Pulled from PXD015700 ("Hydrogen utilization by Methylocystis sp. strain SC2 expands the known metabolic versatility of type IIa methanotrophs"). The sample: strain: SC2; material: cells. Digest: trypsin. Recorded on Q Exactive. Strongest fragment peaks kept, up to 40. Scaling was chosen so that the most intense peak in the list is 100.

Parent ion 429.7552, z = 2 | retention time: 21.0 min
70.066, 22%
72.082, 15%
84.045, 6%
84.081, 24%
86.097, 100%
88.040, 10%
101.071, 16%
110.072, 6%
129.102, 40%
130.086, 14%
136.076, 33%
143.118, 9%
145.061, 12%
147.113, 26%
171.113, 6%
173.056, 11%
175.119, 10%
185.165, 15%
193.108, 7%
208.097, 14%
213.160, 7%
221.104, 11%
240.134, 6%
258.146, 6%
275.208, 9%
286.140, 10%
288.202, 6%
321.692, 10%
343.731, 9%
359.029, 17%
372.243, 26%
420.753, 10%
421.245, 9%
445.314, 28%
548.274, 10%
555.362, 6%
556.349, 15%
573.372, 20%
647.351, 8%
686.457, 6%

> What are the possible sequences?
1. DGLQGLKK, probability 0.99

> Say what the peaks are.
immonium L/I at 86.097 | y1-H2O at 129.102 | y4 at 445.314 | y1 at 147.113 | y7(2+) at 372.243 | immonium K-NH3 at 84.081 | y5 at 573.372 | immonium Q at 101.071 | y5-NH3 at 556.349 | y1-NH3 at 130.086 | a2 at 145.061 | b2 at 173.056 | a1 at 88.040 | precursor-H2O(2+) at 420.753 | b3 at 286.140 | int(GL-CO) at 143.118 | y6(2+) at 343.731 | precursor-NH3(2+) at 421.245 | y2 at 275.208 | immonium Q-NH3 at 84.045 | a3 at 258.146 | y6 at 686.457 | int(GL) at 171.113

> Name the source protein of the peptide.
SRPBCC family protein (F7D13_08065, A0ABX6EGT5, Methylocystis rosea), residues 162 to 169; number of other genes with the same peptide: 1.

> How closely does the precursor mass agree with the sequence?
The computed m/z is 429.7558; the error is therefore -1.4 ppm.

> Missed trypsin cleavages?
Cleavage was missed after K7, for a total of 1.